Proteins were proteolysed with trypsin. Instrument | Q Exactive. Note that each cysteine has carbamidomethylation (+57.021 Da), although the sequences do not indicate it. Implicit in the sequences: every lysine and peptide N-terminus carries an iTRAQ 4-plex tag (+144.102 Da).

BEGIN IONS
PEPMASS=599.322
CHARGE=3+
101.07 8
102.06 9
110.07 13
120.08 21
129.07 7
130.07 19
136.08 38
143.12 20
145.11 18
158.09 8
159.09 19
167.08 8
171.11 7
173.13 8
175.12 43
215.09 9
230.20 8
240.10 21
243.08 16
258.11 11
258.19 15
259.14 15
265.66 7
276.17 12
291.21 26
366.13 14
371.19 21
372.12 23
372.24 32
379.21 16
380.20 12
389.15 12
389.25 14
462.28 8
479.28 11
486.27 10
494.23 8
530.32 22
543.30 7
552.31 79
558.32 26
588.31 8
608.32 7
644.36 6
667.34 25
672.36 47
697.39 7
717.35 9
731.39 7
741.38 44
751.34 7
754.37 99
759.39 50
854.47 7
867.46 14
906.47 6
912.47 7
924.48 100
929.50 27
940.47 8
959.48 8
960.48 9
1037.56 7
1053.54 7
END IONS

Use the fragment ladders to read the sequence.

Precursor m/z = 599.322, charge = 3+, neutral mass = 1794.944 Da.

y series, read from the C-terminus, beginning at water plus a proton (19.018):
y1 175.12: +156.10 = R
y2 276.17: +101.05 = T
y3 389.25: +113.08 = L/I
y4 552.31: +163.06 = Y
y5 667.34: +115.03 = D
y6 754.37: +87.03 = S
y7 867.46: +113.09 = L/I
y8 924.48: +57.02 = G
y9 1037.56: +113.08 = L/I
Mass difference, last y ion to MH+: 758.39 = residues left unassigned

b series, reading in from the N-terminus, initial value a proton (1.007):
b1 258.19: +257.18 = L/I with the terminal +144.10
b2 372.24: +114.05 = N
b3 558.32: +186.08 = W
b4 672.36: +114.04 = N
b5 759.39: +87.03 = S
b7 929.50: +170.11 = maybe A + V, or G + L/I; order not shown

Match = LNWNSLGISDYITR, mass (calc.) = 1794.939 Da. The masses do not tell L from I, so that choice is not read from the ladders.

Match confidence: very strong, 99%
Assignments:
* 175.12 = y1
* 276.17 = y2
* 389.25 = y3
* 552.31 = y4
* 667.34 = y5
* 754.37 = y6
* 867.46 = y7
* 924.48 = y8
* 1037.56 = y9
* 258.19 = b1
* 372.24 = b2
* 558.32 = b3
* 672.36 = b4
* 759.39 = b5
* 929.50 = b7
* 158.09 = y1-17
* 259.14 = y2-17
* 906.47 = y8-18
* 741.38 = b5-18
* 854.47 = b6-18
* 912.47 = b7-17
* 230.20 = a1
* 530.32 = a3
* 644.36 = a4
* 143.12 = LG-28 internal
* 171.11 = LG internal
* 366.13 = SDY internal
* 136.08 = immonium Y
* 159.09 = immonium W
* 145.11 = tag ion